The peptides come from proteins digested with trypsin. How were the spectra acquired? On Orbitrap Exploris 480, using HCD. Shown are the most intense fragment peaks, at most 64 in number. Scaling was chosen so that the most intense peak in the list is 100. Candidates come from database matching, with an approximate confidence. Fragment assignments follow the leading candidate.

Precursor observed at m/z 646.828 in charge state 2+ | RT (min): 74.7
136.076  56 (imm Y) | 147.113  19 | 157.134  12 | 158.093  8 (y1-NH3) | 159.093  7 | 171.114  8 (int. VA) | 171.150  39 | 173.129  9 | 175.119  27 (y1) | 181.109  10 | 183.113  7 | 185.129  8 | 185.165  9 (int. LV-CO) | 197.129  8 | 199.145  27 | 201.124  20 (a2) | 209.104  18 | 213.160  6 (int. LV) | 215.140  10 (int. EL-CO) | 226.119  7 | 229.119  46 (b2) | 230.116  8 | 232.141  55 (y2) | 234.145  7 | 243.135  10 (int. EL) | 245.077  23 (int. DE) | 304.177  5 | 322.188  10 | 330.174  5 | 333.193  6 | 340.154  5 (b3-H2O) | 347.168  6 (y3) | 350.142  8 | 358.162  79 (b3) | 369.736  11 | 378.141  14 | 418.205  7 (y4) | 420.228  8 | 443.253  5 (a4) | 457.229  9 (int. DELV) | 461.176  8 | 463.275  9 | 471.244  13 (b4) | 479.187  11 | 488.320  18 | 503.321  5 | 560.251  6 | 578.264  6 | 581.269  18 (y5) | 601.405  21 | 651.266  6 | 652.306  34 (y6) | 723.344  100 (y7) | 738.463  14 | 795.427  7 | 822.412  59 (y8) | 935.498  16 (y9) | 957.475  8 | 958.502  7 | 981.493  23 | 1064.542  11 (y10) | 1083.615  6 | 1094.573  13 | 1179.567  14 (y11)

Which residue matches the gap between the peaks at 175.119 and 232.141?
The match is glycine (G): gap 57.022, residue mass 57.021.

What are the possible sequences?
* IDELVAAYADGR | 99%

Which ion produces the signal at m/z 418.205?
m/z 418.205 corresponds to y4, i.e. the last 4 residues (ADGR), charge 1+.